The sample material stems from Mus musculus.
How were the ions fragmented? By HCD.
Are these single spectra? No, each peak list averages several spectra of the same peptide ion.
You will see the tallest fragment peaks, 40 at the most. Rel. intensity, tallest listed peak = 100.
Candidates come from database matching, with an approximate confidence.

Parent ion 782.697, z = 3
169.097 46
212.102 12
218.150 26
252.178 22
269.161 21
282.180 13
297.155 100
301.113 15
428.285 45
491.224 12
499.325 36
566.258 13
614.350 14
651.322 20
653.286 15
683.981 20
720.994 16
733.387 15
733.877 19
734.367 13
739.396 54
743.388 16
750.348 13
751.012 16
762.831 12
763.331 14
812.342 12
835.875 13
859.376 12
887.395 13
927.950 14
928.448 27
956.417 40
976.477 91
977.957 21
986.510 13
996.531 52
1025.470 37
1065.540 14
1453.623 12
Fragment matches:
y2 +AK: 218.150
y4 +PI: 428.285
y5 +A: 499.325
y6 +D: 614.350
y7 +E: 743.388
y10 +PGV: 996.531
y16^2+: 835.875
y20^2+: 1025.470
y20^3+: 683.981
y22^3+ +AQ: 750.348
b2 +PA: 169.097
b3 +Q: 297.155
y11-98: 1065.540
y19-98^2+: 927.950
y20-98^2+: 976.477
a3: 269.161
PN internal: 212.102
API internal: 282.180
PPNAGE internal: 566.258
y19-98^2+ iso1: 928.448
Top hit: PAQPPNAGESPHS[Phospho]PGVEDAPIAK
Chance of being right: 80%
Also possible: PAQPPNAGES[Phospho]PHSPGVEDAPIAK, 15%
Too few site-determining ions to place the modification firmly.
Source protein: LIM domain and actin-binding protein 1 (Lima1, Q9ERG0) | Position in protein: 476-498 | Taxon: Mus musculus